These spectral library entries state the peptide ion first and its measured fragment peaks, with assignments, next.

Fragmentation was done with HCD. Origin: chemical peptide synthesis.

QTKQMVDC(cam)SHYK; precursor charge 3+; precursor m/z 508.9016
129.102;11 "y1-H2O"
133.043;4 "immonium C(cam)"
147.112;9 "y1"
215.102;3
229.118;7
262.645;4
308.641;20
310.175;14 "y2"
312.179;12
335.665;3
341.181;6 "b3-NH3"
344.177;17
347.652;23 "y5^2"
383.689;9
405.164;11 "y6^2"
415.688;9
437.864;3
446.703;4
447.233;5 "y3"
451.228;4
454.699;5 "y7^2"
469.239;14 "b4-NH3"
478.218;3
481.221;10
481.554;11
487.225;100
489.609;7
490.232;3
496.555;3
496.877;4
497.218;6
499.238;4
502.554;36
502.889;53
503.224;56 "p-NH3^3"
503.886;7
515.255;8
528.217;3
534.266;14 "y4"
552.277;5
572.278;15
583.739;5
593.751;8
599.247;5
607.748;11
616.274;31
633.301;7
643.315;8
654.821;5
656.292;4
661.864;3
664.284;4
689.276;4
689.780;5
694.296;33 "y5"
698.282;6
706.825;3
715.345;6
787.367;10
791.314;5 "y6-H2O"
809.323;47 "y6"
830.370;12
902.391;4
908.389;5 "y7"
Chance of being right: 99%

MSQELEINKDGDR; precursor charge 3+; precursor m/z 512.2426
146.063;4
175.119;3 "y1"
191.085;11 "a2"
216.098;2 "internal SQ"
219.079;11 "b2"
258.108;1 "internal QE"
329.127;2 "b3-H2O"
345.140;2 "internal SQE"
347.138;1 "b3"
347.167;4 "y3"
352.669;2 "y6^2"
409.211;4 "y7^2"
433.548;6
439.552;5 "y11^3"
447.208;1
450.221;3
462.194;3 "y4"
462.888;2
464.727;1 "y8-H2O^2"
468.563;3 "y12^3"
473.732;5 "y8^2"
476.180;2 "b4"
490.567;1
496.242;5
500.564;2
506.239;10 "p-H2O^3"
506.571;13 "p-NH3^3"
530.274;12 "y9^2"
585.791;4 "y10-H2O^2"
590.289;1 "y5"
594.795;24 "y10^2"
641.310;1
649.819;8 "y11-H2O^2"
650.313;19 "y11-NH3^2"
658.825;37 "y11^2"
674.828;2
675.817;3
684.822;3
693.336;7 "y12-H2O^2"
693.832;8 "y12-NH3^2"
698.825;1
702.340;100 "y12^2"
704.331;3 "y6"
707.332;4
817.415;2 "y7"
946.457;2 "y8"
1059.540;1 "y9"
Chance of being right: 99%

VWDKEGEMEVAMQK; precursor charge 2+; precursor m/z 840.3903
127.086;14
129.102;30 "y1-H2O"
147.112;26 "y1"
147.398;15
147.408;13
147.423;24
147.431;14
147.440;11
147.450;12
184.739;12
214.063;13
244.127;23 "internal DK"
258.158;29 "a2"
271.492;12
271.922;15
275.170;27 "y2"
286.153;42 "b2"
329.761;12
389.832;14
399.555;13
401.178;22 "b3"
406.210;27 "y3"
422.327;12
426.126;12
477.248;64 "y4"
554.348;13
568.214;14
576.315;23 "y5"
602.270;18 "b10^2"
637.788;18 "b11^2"
640.304;54 "y11^2"
645.008;12
650.778;12
658.315;43 "b5"
667.236;13
697.817;99 "y12^2"
705.358;15 "y6"
713.554;14
776.431;15
787.479;13
789.060;13
790.855;78 "y13^2"
808.376;14
817.902;13
827.157;12
831.386;90 "p-H2O^2"
834.378;13
836.392;34 "y7"
844.379;13 "b7"
965.446;23 "y8"
979.548;13
1003.953;17
1022.461;100 "y9"
1151.504;95 "y10"
1203.525;46 "b10"
1274.569;27 "b11"
1279.593;30 "y11"
1305.579;12
1340.797;13
1394.625;64 "y12"
1405.600;35 "b12"
1406.573;13
1512.334;13
1563.533;14
Chance of being right: 99%